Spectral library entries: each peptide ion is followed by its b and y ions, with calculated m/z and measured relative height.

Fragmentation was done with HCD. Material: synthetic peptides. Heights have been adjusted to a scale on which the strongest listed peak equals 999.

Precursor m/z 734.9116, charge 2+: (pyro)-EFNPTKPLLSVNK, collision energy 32
* 147.113 : 500 (y1)
* 259.108 : 50 (b2)
* 261.156 : 949 (y2)
* 360.224 : 210 (y3)
* 373.151 : 549 (b3)
* 447.256 : 410 (y4)
* 449.790 : 80 (y8++)
* 470.203 : 100 (b4)
* 548.840 : 320 (y10++)
* 560.340 : 100 (y5)
* 571.251 : 310 (b5)
* 605.861 : 40 (y11++)
* 673.424 : 40 (y6)
* 770.477 : 999 (y7)
* 796.399 : 60 (b7)
* 898.572 : 130 (y8)
* 999.620 : 100 (y9)
* 1096.672 : 130 (y10)
* 1109.599 : 60 (b10)
* 1208.667 : 40 (b11)

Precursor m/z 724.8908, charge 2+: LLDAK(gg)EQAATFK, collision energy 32
* 147.113 : 230 (y1)
* 227.175 : 340 (b2)
* 294.181 : 350 (y2)
* 342.202 : 470 (b3)
* 395.229 : 370 (y3)
* 413.239 : 70 (b4)
* 466.266 : 320 (y4)
* 518.775 : 210 (y8++)
* 537.303 : 390 (y5)
* 554.293 : 190 (y9++)
* 611.807 : 240 (y10++)
* 655.377 : 100 (b5)
* 665.362 : 390 (y6)
* 668.349 : 230 (y11++)
* 784.420 : 50 (b6)
* 794.404 : 999 (y7)
* 983.516 : 40 (b8)
* 1036.542 : 440 (y8)
* 1054.553 : 30 (b9)
* 1107.579 : 330 (y9)
* 1155.600 : 20 (b10)
* 1222.606 : 789 (y10)
* 1335.690 : 70 (y11)

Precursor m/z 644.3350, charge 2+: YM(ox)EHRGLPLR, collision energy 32
* 175.119 : 759 (y1)
* 311.106 : 50 (b2)
* 385.256 : 180 (y3)
* 424.764 : 999 (y7++)
* 452.211 : 50 (b7++)
* 489.286 : 90 (y8++)
* 498.340 : 50 (y4)
* 555.361 : 300 (y5)
* 562.803 : 30 (y9++)
* 903.414 : 100 (b7)
* 1113.551 : 130 (b9)

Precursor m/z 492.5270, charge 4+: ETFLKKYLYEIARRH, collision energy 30
* 156.077 : 80 (y1)
* 231.098 : 40 (b2)
* 326.704 : 160 (y5++)
* 391.225 : 160 (y6++)
* 450.254 : 120 (y10+++)
* 472.757 : 999 (y7++)
* 492.953 : 360 (y11+++)
* 529.299 : 679 (y8++)
* 530.647 : 360 (y12+++)
* 579.670 : 639 (y13+++)
* 604.677 : 440 (b14+++)
* 610.830 : 599 (y9++)
* 613.353 : 280 (y14+++)
* 674.878 : 280 (y10++)
* 738.925 : 160 (y11++)

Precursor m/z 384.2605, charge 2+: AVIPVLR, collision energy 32
* 171.113 : 270 (b2)
* 175.119 : 240 (y1)
* 242.666 : 150 (y4++)
* 288.203 : 80 (y2)
* 387.271 : 110 (y3)
* 484.324 : 999 (y4)
* 597.408 : 280 (y5)

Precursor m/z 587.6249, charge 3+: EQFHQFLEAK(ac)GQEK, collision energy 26
* 147.113 : 60 (y1)
* 258.108 : 50 (b2)
* 276.155 : 70 (y2)
* 316.174 : 140 (y5++)
* 335.651 : 30 (b5++)
* 351.693 : 230 (y6++)
* 404.214 : 30 (y3)
* 409.185 : 90 (b6++)
* 416.214 : 40 (y7++)
* 461.235 : 879 (y4)
* 465.727 : 80 (b7++)
* 472.756 : 50 (y8++)
* 530.248 : 70 (b8++)
* 542.236 : 40 (b4)
* 565.767 : 10 (b9++)
* 631.341 : 609 (y5)
* 650.820 : 20 (b10++)
* 670.294 : 80 (b5)
* 678.849 : 70 (y11++)
* 702.378 : 989 (y6)
* 752.383 : 230 (y12++)
* 816.412 : 30 (y13++)
* 817.363 : 290 (b6)
* 831.421 : 999 (y7)
* 930.447 : 150 (b7)
* 944.505 : 140 (y8)
* 1059.489 : 90 (b8)
* 1091.573 : 40 (y9)
* 1130.526 : 100 (b9)
* 1219.632 : 30 (y10)

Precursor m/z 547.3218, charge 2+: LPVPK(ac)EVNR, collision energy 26
* 211.144 : 290 (b2)
* 310.213 : 230 (b3)
* 388.230 : 10 (y3)
* 392.719 : 579 (y6++)
* 442.253 : 140 (y7++)
* 490.780 : 310 (y8++)
* 517.273 : 20 (y4)
* 687.378 : 20 (y5)
* 784.431 : 999 (y6)
* 883.500 : 160 (y7)
* 980.552 : 40 (y8)

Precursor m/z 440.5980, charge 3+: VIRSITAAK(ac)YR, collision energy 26
* 175.119 : 60 (y1)
* 213.160 : 30 (b2)
* 254.648 : 70 (y3++)
* 285.192 : 10 (b5++)
* 290.166 : 160 (y4++)
* 325.685 : 80 (y5++)
* 335.716 : 90 (b6++)
* 338.182 : 380 (y2)
* 369.261 : 20 (b3)
* 371.235 : 30 (b7++)
* 376.208 : 40 (y6++)
* 456.293 : 100 (b4)
* 508.288 : 649 (y3)
* 554.317 : 240 (y9++)
* 569.377 : 410 (b5)
* 579.325 : 999 (y4)
* 610.859 : 320 (y10++)
* 650.362 : 809 (y5)
* 670.425 : 270 (b6)
* 741.462 : 260 (b7)
* 751.410 : 200 (y6)
* 812.499 : 40 (b8)

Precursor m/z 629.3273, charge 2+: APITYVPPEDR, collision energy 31
* 169.097 : 240 (b2)
* 175.119 : 110 (y1)
* 282.181 : 90 (b3)
* 290.146 : 80 (y2)
* 307.151 : 40 (y5++)
* 383.229 : 100 (b4)
* 516.241 : 60 (y4)
* 546.292 : 80 (b5)
* 593.809 : 30 (y10++)
* 613.294 : 999 (y5)
* 645.361 : 70 (b6)
* 712.362 : 330 (y6)
* 875.426 : 380 (y7)
* 976.473 : 579 (y8)
* 1089.557 : 200 (y9)

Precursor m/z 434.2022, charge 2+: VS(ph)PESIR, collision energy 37
* 175.119 : 490 (y1)
* 267.074 : 100 (b2)
* 288.203 : 110 (y2)
* 301.169 : 160 (y5++)
* 375.235 : 789 (y3)
* 504.278 : 999 (y4)
* 601.330 : 699 (y5)

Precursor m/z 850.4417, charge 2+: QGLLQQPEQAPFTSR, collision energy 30
* 175.119 : 20 (y1)
* 186.087 : 50 (b2)
* 262.151 : 30 (y2)
* 299.171 : 240 (b3)
* 363.199 : 30 (y3)
* 412.255 : 90 (b4)
* 510.267 : 20 (y4)
* 516.759 : 30 (y9++)
* 540.314 : 70 (b5)
* 607.320 : 240 (y5)
* 644.818 : 10 (y11++)
* 668.373 : 60 (b6)
* 678.357 : 110 (y6)
* 806.416 : 60 (y7)
* 935.458 : 40 (y8)
* 1032.511 : 999 (y9)
* 1093.564 : 20 (b10)
* 1160.569 : 240 (y10)
* 1288.628 : 160 (y11)
* 1401.712 : 70 (y12)